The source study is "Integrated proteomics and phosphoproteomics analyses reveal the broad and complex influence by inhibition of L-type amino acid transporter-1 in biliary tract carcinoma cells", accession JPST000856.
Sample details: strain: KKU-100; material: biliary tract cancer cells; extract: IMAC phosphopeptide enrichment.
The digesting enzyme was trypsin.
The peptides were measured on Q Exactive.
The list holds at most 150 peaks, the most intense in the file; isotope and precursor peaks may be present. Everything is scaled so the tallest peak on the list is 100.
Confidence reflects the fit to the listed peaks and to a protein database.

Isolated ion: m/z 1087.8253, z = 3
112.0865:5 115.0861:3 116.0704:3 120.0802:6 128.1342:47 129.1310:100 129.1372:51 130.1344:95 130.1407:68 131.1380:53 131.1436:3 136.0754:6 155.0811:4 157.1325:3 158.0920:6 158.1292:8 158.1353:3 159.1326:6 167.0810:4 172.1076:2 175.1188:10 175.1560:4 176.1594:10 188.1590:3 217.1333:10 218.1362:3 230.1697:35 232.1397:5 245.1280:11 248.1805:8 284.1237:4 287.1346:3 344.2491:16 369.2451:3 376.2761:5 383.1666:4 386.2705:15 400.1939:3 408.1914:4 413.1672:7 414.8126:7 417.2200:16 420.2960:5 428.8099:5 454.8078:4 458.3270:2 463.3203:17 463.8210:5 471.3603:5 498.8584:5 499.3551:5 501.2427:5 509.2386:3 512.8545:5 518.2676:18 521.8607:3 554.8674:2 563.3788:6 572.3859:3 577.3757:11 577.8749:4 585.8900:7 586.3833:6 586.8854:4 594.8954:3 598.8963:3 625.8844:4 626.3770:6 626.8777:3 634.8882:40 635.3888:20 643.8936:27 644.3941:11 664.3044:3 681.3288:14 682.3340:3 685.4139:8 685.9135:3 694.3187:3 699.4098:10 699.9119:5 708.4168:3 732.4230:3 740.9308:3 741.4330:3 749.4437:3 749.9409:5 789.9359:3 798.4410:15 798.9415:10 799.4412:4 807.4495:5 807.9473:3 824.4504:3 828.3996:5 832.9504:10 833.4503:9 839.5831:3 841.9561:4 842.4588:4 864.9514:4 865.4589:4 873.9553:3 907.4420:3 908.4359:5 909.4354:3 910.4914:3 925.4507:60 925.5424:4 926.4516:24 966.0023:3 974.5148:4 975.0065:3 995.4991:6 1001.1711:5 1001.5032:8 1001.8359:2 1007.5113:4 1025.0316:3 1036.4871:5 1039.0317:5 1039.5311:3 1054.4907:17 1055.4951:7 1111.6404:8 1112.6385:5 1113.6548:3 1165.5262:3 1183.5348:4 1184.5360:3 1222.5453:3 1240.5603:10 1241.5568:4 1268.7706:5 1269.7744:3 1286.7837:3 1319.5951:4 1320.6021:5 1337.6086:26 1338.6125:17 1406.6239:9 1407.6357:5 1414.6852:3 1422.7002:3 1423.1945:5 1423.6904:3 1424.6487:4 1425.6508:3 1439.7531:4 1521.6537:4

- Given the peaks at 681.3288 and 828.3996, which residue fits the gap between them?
  The step is 147.0708; phenylalanine (F) has residue mass 147.0684 and matches it.

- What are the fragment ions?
  y1 +R at 175.1188 | y2 +G at 232.1397 | y4 +GQ at 417.2200 | y5 +T at 518.2676 | y6 +Y at 681.3288 | y7 +F at 828.3996 | y8 +P at 925.4507 | y9 +E at 1054.4907 | y10 +E at 1183.5348 | y11 +G at 1240.5603 | y12 +P at 1337.6086 | b1 +(+229.16)-R at 386.2705 | b3++ +LK(+229.16) at 428.8099 | y1-NH3 at 158.0920 | y4-NH3 at 400.1939 | y5-NH3 at 501.2427 | y6-NH3 at 664.3044 | y8-H2O at 907.4420 | y9-H2O at 1036.4871 | y10-H2O at 1165.5262 | y11-H2O at 1222.5453 | y12-H2O at 1319.5951 | y13-H3PO4 at 1406.6239 | y14-H3PO4 at 1521.6537 | b3-NH3 at 839.5831 | b3-NH3++ at 420.2960 | b4-H3PO4++ at 463.3203 | b5-H3PO4++ at 512.8545 | b6-H3PO4++ at 577.3757 | b7-H3PO4 at 1268.7706 | b7-H3PO4++ at 634.8882 | b8-H3PO4++ at 699.4098 | a2 at 471.3603 | internal-PG at 155.0811 | internal-PF-CO at 217.1333 | internal-PF at 245.1280 | internal-PGE at 284.1237 | internal-TGQ at 287.1346 | internal-PFY at 408.1914 | internal-PGEE at 413.1672 | internal-PFYT at 509.2386 | internal-PFYTGQ at 694.3187 | imm(R-NH3) at 112.0865 | imm(F) at 120.0802 | imm(Y) at 136.0754 | tag ion at 230.1697 | reporter at 128.1342 | reporter at 129.1310 | reporter at 129.1372 | reporter at 130.1344 | reporter at 130.1407 | reporter at 131.1380 | reporter at 131.1436 | internal-PF-CO isotope at 218.1362 | b4-H3PO4++ isotope at 463.8210 | b6-H3PO4++ isotope at 577.8749 | b7-H3PO4++ isotope at 635.3888 | y6 isotope at 682.3340 | b8-H3PO4++ isotope at 699.9119 | y8 isotope at 926.4516 | y9 isotope at 1055.4951 | y10 isotope at 1184.5360 | y11 isotope at 1241.5568 | b7-H3PO4 isotope at 1269.7744 | y12-H2O isotope at 1320.6021 | y12 isotope at 1338.6125 | y13-H3PO4 isotope at 1407.6357

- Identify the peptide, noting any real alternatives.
  (+229.16)-RLK(+229.16)S(+79.97)VEDEM(+15.99)DS(+79.97)PGEEPFYTGQGR (firm, 99%)

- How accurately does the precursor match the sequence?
  m/z calculated: 1087.8241. Resulting error: +1.1 ppm.